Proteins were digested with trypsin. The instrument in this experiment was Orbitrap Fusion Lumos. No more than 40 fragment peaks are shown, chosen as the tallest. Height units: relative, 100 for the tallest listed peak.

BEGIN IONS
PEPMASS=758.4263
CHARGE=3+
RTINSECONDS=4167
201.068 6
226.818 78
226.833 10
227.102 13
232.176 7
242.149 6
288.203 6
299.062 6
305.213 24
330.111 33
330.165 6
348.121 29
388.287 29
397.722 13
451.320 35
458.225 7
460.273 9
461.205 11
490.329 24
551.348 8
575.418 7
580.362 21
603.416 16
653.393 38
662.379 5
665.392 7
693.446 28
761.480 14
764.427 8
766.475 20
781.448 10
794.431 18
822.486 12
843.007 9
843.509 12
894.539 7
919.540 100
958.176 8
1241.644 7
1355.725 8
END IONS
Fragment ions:
  919.540 y_5
  653.393 int. YGK[TMTpro]
  451.320 y_1
  330.111 b_3-H2O
  348.121 b_3
  693.446 y_3
  490.329 int. GK[TMTpro]
  305.213 tag ion
  580.362 y_2
  766.475 int. YGK[TMTpro]I
  603.416 int. GK[TMTpro]I
  761.480 y_8(2+)
  227.102 int. PE
  822.486 y_4
  843.509 y_9(2+) iso1
  461.205 b_4
  781.448 int. QYGK[TMTpro]
  843.007 y_9(2+)
  460.273 y_5(2+)
  1241.644 b_8
  458.225 int. SELQ
  242.149 int. LQ
  201.068 b_2-H2O
  330.165 int. SEL
Peptide call: MSELQYGK[TMTpro]IPELEK[TMTpro]
Reliability: 99%
Not ruled out: nothing close
Mods: a TMTpro tag on K8 and a TMTpro tag on K14
Formula: C90[13C]14H171N19[15N]4O30S
Calculated mass: 2272.2634 Da
Error: -2.8 ppm
Backbone bonds with an ion: 10 of 13
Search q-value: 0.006
Neutral mass: 2272.257 Da
Order not fixed by the main ion series: M1-E3, G7-K8